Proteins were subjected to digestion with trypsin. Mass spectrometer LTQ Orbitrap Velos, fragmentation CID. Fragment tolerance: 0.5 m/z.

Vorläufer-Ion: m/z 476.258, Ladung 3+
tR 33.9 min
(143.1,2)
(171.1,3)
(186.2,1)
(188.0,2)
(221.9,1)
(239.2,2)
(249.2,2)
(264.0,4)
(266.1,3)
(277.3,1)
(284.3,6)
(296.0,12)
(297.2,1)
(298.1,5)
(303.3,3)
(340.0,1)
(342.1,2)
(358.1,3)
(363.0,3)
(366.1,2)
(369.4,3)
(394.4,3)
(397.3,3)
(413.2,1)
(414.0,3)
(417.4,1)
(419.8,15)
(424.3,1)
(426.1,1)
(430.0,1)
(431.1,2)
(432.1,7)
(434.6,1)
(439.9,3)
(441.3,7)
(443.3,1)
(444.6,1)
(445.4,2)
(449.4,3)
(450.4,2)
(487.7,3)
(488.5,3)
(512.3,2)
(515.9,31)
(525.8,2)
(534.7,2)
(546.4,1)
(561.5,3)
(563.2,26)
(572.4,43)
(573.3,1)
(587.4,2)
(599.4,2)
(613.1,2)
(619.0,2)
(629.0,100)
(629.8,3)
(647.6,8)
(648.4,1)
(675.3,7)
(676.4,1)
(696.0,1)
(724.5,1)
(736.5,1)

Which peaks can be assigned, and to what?
171.1: b2
284.3: b3
303.3: y2
369.4: a4
394.4: y7++
397.3: b4
515.9: y10++
563.2: b12++ or y11-H2O++
572.4: y5
573.3: y5 iso1
629.0: y12++

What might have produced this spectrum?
{"GILLDGASQPGDKR": "confident, 99%"}

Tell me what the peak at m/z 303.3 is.
What appears at m/z 303.3 is y2, namely the last 2 residues (KR), charge 1+.

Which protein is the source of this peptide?
4-hydroxyphenylpyruvate dioxygenase (hpd, Q88HC7), residues 293 to 306.

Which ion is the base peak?
m/z 629.0 is labelled y12++, which refers to the last 12 residues (LLDGASQPGDKR), charge 2+.